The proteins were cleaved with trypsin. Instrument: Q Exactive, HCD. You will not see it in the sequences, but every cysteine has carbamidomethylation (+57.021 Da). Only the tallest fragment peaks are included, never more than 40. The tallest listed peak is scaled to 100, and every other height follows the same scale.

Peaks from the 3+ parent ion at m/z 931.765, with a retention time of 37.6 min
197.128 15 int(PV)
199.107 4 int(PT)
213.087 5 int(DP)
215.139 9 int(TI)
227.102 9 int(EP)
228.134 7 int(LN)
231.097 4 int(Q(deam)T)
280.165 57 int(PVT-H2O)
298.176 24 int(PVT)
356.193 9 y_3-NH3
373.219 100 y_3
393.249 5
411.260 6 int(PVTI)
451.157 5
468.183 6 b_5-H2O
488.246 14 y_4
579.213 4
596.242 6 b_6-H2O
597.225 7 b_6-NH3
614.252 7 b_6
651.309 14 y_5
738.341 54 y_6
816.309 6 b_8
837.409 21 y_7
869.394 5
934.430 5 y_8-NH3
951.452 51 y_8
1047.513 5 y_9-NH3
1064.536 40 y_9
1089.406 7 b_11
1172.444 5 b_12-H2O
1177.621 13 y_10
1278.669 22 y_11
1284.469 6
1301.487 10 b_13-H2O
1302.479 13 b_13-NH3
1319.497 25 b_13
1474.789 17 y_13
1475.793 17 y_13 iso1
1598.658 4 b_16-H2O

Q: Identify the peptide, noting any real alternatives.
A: EAGNNQSDSGQ(deam)TEPVTILNVSYDPTR
Certainty: 0.95
Also possible: nothing close

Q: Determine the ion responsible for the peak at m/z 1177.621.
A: The ion observed at m/z 1177.621 is y_10. It represents the last 10 residues (ILNVSYDPTR), charge 1+.

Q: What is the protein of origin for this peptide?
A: Sulfate ABC transporter, periplasmic sulfate-binding protein (Cthe_2531, A3DIF4, Acetivibrio thermocellus), residues 33 to 58.

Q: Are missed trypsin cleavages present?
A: No.